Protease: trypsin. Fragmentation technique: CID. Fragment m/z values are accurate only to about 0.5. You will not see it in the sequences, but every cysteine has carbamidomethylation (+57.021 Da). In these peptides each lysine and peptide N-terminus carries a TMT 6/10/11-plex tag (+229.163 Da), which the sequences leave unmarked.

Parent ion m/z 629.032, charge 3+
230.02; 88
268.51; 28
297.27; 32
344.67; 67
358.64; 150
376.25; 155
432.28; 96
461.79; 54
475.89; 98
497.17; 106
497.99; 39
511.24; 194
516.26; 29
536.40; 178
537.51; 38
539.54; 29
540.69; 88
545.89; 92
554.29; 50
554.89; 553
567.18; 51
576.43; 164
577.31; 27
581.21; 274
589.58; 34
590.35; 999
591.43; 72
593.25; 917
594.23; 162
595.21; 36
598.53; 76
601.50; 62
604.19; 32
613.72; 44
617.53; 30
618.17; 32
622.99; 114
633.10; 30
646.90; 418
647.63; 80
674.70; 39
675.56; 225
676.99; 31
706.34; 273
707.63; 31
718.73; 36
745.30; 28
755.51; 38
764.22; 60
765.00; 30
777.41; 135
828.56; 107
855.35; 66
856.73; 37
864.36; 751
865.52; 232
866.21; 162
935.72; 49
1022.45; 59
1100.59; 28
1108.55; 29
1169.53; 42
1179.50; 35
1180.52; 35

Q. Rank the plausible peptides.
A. KEFSASAIGCK (near certain, 99%)

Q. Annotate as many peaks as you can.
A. 297.27: y3(2+), 358.64: b2(2+), 376.25: y1, 432.28: b3(2+), 475.89: b4(2+), 511.24: b5(2+), 536.40: y2, 537.51: y2 13C, 545.89: b6-H2O(2+), 554.89: b6(2+), 576.43: y9-H2O(2+), 581.21: b7-H2O(2+), 590.35: b7(2+), 593.25: y3, 594.23: y3 13C, 622.99: precursor-H2O(3+), 646.90: b8(2+), 675.56: b9(2+), 706.34: y4, 755.51: b10(2+), 777.41: y5, 864.36: y6, 865.52: y6 13C, 1022.45: y8, 1108.55: b6, 1169.53: y9, 1179.50: b7